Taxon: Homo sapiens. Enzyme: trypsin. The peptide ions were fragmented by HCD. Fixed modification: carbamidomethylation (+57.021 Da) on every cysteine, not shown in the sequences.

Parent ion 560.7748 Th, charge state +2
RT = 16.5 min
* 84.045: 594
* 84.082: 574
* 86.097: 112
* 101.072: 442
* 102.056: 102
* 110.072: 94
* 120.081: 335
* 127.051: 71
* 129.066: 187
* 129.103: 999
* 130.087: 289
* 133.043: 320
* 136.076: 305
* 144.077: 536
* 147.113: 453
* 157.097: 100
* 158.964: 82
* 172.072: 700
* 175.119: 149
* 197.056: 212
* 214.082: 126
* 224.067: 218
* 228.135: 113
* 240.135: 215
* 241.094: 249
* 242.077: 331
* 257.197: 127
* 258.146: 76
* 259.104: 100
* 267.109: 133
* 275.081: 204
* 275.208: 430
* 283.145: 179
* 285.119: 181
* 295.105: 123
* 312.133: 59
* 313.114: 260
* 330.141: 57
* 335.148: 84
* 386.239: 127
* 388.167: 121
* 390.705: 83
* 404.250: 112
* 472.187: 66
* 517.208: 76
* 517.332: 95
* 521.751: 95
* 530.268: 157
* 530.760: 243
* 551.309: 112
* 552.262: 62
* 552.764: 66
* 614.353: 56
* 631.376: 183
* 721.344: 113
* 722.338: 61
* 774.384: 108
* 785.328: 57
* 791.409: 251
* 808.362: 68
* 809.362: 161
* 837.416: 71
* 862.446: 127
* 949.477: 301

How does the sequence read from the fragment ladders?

The 2+ precursor at m/z 560.7748 corresponds to a neutral mass of 1119.535 Da.

y-ion ladder, read starting at the C-terminus, from H2O plus a proton (19.018):
y1 147.113: +128.095 = K
y2 275.208: +128.095 = K
y3 404.250: +129.042 = E
y4 517.332: +113.082 = L/I
y5 631.376: +114.044 = N
y6 791.409: +160.033 = C(+57.02)
y7 862.446: +71.037 = A
y8 949.477: +87.031 = S
Step from the last y ion to MH+: 171.07 = tentatively G + N, order unknown

b ladder (N-terminus first), start = proton (1.007):
b ion 172.072: +171.065 = tentatively G + N, order unknown
b ion 259.104: +87.032 = S
b ion 330.141: +71.037 = A

From these steps alone: (171.065 Da)SACNLEKK. Leu and Ile weigh the same, so both are written L.

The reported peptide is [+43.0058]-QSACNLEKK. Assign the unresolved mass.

The gap of 171.065 is [+43.0058]-Q, calculated 171.064.
Total: 1119.534 Da calculated, 1119.535 Da from the precursor.

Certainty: firm
Interpreted peaks: 84.045 imm(E-H2O) | 84.082 imm(K-NH3) | 86.097 imm(L/I) | 101.072 imm(Q) | 102.056 imm(E) | 129.103 y1-H2O | 130.087 y1-NH3 | 133.043 imm(C(cam)) | 144.077 a1 | 147.113 y1 | 172.072 b1 | 241.094 b2-H2O | 242.077 b2-NH3 | 257.197 y2-H2O | 259.104 b2 | 275.208 y2 | 312.133 b3-H2O | 313.114 b3-NH3 | 330.141 b3 | 386.239 y3-H2O | 388.167 CNL internal | 404.250 y3 | 517.208 CNLE internal | 517.332 y4 | 552.262 parent-NH3 2+ | 552.764 parent-NH3 2+ iso1 | 614.353 y5-NH3 | 631.376 y5 | 774.384 y6-NH3 | 791.409 y6 | 862.446 y7 | 949.477 y8